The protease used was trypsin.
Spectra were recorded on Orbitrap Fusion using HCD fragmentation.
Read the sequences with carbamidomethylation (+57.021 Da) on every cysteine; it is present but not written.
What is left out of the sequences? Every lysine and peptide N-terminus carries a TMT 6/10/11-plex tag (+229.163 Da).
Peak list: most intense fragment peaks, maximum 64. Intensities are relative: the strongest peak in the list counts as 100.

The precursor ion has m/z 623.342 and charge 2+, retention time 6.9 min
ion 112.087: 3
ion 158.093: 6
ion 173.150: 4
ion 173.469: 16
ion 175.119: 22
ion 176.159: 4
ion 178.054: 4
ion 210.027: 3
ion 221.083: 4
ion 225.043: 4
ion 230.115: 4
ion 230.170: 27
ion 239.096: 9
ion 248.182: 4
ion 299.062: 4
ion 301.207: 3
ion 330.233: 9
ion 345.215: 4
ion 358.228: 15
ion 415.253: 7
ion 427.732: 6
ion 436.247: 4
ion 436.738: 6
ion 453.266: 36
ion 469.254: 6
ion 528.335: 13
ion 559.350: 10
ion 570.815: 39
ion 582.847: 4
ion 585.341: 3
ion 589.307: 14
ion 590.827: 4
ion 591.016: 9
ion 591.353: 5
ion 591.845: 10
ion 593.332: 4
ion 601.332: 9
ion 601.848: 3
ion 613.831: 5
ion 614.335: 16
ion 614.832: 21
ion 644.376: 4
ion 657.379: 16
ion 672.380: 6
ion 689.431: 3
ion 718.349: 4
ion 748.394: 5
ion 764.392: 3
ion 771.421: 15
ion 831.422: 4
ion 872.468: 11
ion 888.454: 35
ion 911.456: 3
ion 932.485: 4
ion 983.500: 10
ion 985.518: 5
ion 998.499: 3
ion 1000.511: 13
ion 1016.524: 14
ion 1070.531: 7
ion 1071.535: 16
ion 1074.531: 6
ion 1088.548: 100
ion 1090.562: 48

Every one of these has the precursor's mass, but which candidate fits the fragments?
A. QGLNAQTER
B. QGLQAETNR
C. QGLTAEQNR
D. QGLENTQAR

D

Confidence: 0.99
Peak labels:
m/z 112.087: immonium R-NH3
m/z 158.093: y1-NH3
m/z 175.119: y1
m/z 230.170: tag ion
m/z 330.233: a1
m/z 358.228: b1
m/z 415.253: b2
m/z 528.335: b3
m/z 589.307: y5
m/z 614.335: parent-H2O 2+
m/z 614.832: parent-NH3 2+
m/z 657.379: b4
m/z 718.349: y6
m/z 771.421: b5
m/z 872.468: b6
m/z 888.454: y8
m/z 983.500: b7-NH3